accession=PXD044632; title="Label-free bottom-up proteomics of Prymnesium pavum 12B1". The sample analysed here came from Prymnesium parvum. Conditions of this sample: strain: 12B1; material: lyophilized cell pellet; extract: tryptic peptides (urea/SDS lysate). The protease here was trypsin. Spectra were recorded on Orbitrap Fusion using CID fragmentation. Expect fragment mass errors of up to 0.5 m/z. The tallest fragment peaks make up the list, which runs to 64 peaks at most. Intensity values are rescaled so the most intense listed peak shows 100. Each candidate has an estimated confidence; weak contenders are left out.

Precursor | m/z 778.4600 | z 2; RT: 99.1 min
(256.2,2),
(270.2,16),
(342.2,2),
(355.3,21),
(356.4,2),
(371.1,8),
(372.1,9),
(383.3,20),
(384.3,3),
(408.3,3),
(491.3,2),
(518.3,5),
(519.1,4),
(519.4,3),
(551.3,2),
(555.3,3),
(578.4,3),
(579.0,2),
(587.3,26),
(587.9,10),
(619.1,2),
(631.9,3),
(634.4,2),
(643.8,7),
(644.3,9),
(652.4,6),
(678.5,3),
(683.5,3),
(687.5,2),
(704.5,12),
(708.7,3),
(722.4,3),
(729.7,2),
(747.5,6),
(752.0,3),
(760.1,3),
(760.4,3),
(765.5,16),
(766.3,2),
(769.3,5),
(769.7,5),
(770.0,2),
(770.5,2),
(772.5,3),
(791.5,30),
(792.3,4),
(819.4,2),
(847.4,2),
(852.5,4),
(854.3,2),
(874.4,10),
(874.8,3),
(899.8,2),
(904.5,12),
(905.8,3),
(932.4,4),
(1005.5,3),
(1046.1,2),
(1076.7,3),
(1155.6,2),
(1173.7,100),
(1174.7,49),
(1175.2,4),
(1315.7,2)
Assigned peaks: y6 (704.5), y7 (791.5), y8 (904.5), y10 (1076.7), y11 (1173.7), y11(2+) (587.3), y12(2+) (644.3), b3 (270.2), b4 (383.3), b6 (551.3), b7 (652.4), b8 (765.5), b9 (852.5), y6-NH3 (687.5), y11-H2O (1155.6), b7-H2O (634.4), b8-H2O (747.5), a4 (355.3), b4 M+1 (384.3), y7 M+1 (792.3), y11 M+1 (1174.7)
Best match: LGVIPATISPYVVAR [99%]
Elemental formula: C73H122N18O19
Monoisotopic mass: 1554.9134 Da
Intensity explained: 69%
Backbone bonds with an ion: 7 of 14
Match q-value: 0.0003
Protein: 3-hydroxyisobutyryl-coenzyme A hydrolase (AB1Y20_014266, A0AB34IGK3)
Position in protein: 402-416
Species: Prymnesium parvum